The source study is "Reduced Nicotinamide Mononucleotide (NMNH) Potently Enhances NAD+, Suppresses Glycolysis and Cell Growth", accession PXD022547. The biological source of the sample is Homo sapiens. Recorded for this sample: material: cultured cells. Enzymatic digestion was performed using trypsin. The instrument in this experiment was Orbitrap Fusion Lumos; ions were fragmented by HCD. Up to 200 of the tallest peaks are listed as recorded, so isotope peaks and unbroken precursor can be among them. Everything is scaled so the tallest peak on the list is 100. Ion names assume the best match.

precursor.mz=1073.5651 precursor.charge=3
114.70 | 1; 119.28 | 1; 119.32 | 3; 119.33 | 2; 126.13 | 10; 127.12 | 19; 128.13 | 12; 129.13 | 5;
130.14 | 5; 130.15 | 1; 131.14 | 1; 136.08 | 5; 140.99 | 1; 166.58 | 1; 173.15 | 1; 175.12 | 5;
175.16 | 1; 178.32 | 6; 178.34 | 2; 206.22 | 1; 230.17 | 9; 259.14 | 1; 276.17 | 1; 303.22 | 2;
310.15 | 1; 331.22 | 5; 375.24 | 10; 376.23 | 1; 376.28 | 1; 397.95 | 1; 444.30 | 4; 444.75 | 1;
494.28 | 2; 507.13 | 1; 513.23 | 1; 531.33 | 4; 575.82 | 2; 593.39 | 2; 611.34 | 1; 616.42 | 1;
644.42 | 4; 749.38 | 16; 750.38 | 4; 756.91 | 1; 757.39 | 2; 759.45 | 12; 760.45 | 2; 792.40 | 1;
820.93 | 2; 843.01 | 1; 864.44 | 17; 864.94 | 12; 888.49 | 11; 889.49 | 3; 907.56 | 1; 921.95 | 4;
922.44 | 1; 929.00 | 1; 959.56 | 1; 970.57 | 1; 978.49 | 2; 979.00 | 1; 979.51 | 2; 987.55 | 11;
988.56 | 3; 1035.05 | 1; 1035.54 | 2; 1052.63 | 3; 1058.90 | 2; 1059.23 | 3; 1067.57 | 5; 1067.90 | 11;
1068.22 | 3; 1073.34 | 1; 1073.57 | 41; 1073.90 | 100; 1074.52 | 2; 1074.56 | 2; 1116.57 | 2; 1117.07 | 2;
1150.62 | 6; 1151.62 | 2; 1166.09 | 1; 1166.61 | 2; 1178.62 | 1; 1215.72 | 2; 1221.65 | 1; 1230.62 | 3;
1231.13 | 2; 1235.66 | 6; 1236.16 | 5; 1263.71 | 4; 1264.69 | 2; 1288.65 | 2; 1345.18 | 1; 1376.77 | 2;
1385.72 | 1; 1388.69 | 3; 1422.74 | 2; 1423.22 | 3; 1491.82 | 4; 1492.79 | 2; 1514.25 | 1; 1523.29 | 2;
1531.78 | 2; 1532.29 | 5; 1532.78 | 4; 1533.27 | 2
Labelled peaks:
y1 +R: 175.12
y2 +T: 276.17
y3 +V: 375.24
y7: 749.38
y9 +K(tmt)D: 1221.65
y9++: 611.34
y13++: 820.93
y14++ +S: 864.44
y15++ +D: 921.95
y16++ +I: 978.49
y17++ +L: 1035.05
y18++ +Y: 1116.57
y19++ +V: 1166.09
y20++ +E: 1230.62
b1 +(tmt)-T: 331.22
b2 +L: 444.30
b3 +S: 531.33
b4 +L: 644.42
b5 +D: 759.45
b6 +E: 888.49
b7 +V: 987.55
b8 +Y: 1150.62
b9 +L: 1263.71
b10 +I: 1376.77
b11 +D: 1491.82
b18++: 1235.66
b22++: 1422.74
y2-NH3: 259.14
b24-NH3++: 1514.25
a1: 303.22
a4: 616.42
a7: 959.56
p-H2O+++: 1067.57
p-NH3+++: 1067.90
p+++: 1073.57
imm. Y: 136.08
intact tag: 230.17
reporter ion: 126.13
reporter ion: 127.12
reporter ion: 128.13
reporter ion: 129.13
reporter ion: 130.14
reporter ion: 131.14
y7 isotope: 750.38
b5 isotope: 760.45
y14++ isotope: 864.94
b6 isotope: 889.49
y16++ isotope: 979.00
y16++ 2nd isotope: 979.51
b7 isotope: 988.56
p+++ isotope: 1073.90
y18++ isotope: 1117.07
b8 isotope: 1151.62
y20++ isotope: 1231.13
b18++ isotope: 1236.16
Top candidate: (tmt)-TLSLDEVYLIDSGAQYK(tmt)DGTTDVTR
Confidence in the match: 99%
Could also be: none
Calculated monoisotopic mass: 3217.6760 Da
Precursor mass error: -0.8 ppm
Bond coverage: 17 of 24
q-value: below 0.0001
Organism: Homo sapiens
Measured neutral mass: 3217.673 Da